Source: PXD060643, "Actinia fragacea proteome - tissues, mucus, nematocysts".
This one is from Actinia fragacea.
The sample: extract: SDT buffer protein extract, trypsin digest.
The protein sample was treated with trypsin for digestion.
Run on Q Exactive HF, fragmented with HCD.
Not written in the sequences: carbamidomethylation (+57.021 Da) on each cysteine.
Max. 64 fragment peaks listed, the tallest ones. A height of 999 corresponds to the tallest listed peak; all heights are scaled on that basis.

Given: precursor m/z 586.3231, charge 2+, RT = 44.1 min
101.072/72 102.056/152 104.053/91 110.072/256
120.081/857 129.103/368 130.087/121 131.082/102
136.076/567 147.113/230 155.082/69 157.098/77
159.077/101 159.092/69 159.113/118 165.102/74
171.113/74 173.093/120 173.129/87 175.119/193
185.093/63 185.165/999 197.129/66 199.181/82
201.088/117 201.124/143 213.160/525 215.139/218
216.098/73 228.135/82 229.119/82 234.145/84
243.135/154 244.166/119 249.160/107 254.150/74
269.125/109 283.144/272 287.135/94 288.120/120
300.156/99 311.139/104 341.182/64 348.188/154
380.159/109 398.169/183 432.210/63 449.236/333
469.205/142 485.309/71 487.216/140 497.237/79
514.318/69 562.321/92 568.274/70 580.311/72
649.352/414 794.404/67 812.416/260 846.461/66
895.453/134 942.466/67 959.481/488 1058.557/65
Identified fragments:
120.081,imm(F)
129.103,y(1)-H2O
130.087,y(1)-NH3
136.076,imm(Y)
147.113,y(1)
173.129,SI-CO internal
185.165,a(2)
197.129,IT-H2O internal
201.124,SI internal
213.160,b(2)
215.139,IT internal
216.098,TN internal
234.145,y(2)
283.144,FY-CO internal
311.139,FY internal
348.188,y(3)
380.159,FYS-H2O internal
398.169,FYS internal
432.210,y(4)-NH3
449.236,y(4)
497.237,VFYS internal
562.321,y(5)
649.352,y(6)
794.404,y(7)-H2O
812.416,y(7)
942.466,y(8)-NH3
959.481,y(8)
1058.557,y(9)
Proposed sequence: IVFYSITNSK
Confidence: 99%
Modified residues: none
Molecular formula: C55H86N12O16
Monoisotopic mass: 1170.6285 Da
Precursor mass error: +2.7 ppm
Bonds covered: 9 of 9
Observed mass: 1170.632 Da
Stretches of unproven order: none